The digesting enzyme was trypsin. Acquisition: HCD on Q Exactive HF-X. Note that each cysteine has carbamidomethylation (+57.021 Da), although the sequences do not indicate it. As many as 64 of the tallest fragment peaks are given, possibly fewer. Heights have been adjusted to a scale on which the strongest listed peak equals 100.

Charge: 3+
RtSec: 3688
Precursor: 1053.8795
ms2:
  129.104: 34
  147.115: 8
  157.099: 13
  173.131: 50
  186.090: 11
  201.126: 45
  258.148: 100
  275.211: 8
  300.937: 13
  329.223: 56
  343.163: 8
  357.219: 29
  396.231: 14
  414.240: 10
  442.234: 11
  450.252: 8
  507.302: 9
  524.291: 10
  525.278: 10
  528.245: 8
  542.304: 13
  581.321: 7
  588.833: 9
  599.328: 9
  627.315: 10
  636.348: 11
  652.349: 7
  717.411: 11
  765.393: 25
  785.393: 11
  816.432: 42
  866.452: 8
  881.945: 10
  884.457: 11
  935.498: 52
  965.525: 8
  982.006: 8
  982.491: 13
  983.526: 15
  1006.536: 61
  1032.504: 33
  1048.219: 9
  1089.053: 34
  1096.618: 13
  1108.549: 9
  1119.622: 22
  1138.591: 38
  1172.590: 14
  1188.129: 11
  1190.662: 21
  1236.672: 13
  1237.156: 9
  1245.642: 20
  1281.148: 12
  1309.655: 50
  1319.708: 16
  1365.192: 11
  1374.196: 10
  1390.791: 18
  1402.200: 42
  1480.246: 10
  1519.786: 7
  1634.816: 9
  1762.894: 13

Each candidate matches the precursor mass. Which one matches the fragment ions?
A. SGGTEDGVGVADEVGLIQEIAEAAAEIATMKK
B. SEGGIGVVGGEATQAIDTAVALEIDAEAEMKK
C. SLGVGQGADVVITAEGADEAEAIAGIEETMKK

SLGVGQGADVVITAEGADEAEAIAGIEETMKK, listed as C. Tally of matched b and y ions: 3 for A, 2 for B and 30 for C.

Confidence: 0.99
Peak identities:
129.104  y1-18
147.115  y1
157.099  internal-GV
173.131  a2
186.090  internal-GQ
201.126  b2
258.148  b3
275.211  y2
329.223  a4
343.163  internal-GADV
357.219  b4
396.231  b5-18
414.240  b5
507.302  y4
524.291  b6-18
525.278  b6-17
542.304  b6
581.321  b7-18
599.328  b7
636.348  y5
652.349  b8-18
765.393  y6
785.393  b9
866.452  b10-18
881.945  y17^2
884.457  b10
935.498  y8
965.525  b11-18
983.526  b11
1006.536  y9
1032.504  y20^2
1089.053  y21^2
1096.618  b12
1119.622  y10
1138.591  y22^2
1188.129  y23^2
1190.662  y11
1245.642  y24^2
1281.148  y25^2
1309.655  y26^2
1319.708  y12
1365.192  y27-17^2
1402.200  y28^2
1480.246  y30^2
1519.786  y14
1634.816  y15
1762.894  y17